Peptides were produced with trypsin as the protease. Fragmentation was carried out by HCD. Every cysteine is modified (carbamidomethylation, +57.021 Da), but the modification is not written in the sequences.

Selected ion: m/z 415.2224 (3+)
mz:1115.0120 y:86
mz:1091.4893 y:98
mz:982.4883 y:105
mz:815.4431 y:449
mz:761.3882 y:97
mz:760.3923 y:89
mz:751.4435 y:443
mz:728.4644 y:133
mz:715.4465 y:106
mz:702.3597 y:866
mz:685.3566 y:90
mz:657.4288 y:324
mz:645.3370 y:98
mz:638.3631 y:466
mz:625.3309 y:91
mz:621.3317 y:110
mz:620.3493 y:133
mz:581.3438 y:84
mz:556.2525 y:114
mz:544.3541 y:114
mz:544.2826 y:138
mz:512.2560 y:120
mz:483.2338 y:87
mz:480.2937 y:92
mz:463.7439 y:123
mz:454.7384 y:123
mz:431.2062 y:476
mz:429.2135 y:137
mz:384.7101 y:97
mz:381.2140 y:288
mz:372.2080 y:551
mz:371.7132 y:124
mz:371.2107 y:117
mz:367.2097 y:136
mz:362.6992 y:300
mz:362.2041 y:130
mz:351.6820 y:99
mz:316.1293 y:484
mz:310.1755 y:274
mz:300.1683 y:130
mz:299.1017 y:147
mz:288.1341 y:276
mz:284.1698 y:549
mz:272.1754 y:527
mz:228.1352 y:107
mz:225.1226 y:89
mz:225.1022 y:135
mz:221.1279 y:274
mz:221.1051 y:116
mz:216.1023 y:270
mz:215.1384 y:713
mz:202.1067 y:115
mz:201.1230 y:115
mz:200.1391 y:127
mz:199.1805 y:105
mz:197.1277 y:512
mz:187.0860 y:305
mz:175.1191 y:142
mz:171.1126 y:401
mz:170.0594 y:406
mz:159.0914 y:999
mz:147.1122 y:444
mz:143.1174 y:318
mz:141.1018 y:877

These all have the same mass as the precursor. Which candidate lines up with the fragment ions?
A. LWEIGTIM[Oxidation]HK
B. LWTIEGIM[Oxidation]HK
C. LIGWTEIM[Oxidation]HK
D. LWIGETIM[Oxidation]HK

LWEIGTIM[Oxidation]HK, candidate A.

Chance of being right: 99%
Ions assigned:
159.0914: Imm-W
702.3597: y6
284.1698: y2
272.1754: a2
431.2062: y3
638.3631: y6-CH4SO
815.4431: y7
147.1122: y1
751.4435: y7-CH4SO
544.2826: y4
429.2135: b3
367.2097: y3-CH4SO
300.1683: b2
463.7439: y8-H2O++
351.6820: y6++
645.3370: y5
480.2937: y4-CH4SO